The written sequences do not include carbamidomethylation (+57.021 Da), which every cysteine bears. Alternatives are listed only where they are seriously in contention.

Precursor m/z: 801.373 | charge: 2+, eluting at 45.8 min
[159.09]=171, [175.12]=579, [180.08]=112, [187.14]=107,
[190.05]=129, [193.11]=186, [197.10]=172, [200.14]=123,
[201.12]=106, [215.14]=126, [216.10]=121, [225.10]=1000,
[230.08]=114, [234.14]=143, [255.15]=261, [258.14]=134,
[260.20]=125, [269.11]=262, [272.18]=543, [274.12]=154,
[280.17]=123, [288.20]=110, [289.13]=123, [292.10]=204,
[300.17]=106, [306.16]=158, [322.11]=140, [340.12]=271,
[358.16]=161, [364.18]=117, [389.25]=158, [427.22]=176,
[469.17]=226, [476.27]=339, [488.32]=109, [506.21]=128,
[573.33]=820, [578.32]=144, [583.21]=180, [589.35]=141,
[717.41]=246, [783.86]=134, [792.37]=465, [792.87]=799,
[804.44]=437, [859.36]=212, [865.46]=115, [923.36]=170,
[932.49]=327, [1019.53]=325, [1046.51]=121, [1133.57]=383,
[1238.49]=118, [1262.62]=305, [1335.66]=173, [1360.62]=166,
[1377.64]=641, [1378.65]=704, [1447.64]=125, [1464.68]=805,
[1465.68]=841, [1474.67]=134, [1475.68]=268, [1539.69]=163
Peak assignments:
175.12 → y1
306.16 → y2
476.27 → y4
589.35 → y5
717.41 → y7
804.44 → y8
1019.53 → y10
1377.64 → y13
1464.68 → y14
225.10 → b2
583.21 → b5
289.13 → y2-NH3
1360.62 → y13-NH3
1447.64 → y14-NH3
322.11 → b3-NH3
197.10 → a2
792.37 → prec-H2O(2+)
792.87 → prec-NH3(2+)
216.10 → int. SQ
1378.65 → y13 iso1
1465.68 → y14 iso1
Candidate peptides:
1) HSNEDSQSGALGIMR: 99%
Explained intensity: 51%
Bond coverage: 9 of 14
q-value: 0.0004
Neutral mass: 1600.731 Da

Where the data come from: The digest was prepared with trypsin. The measurements were made on Q Exactive.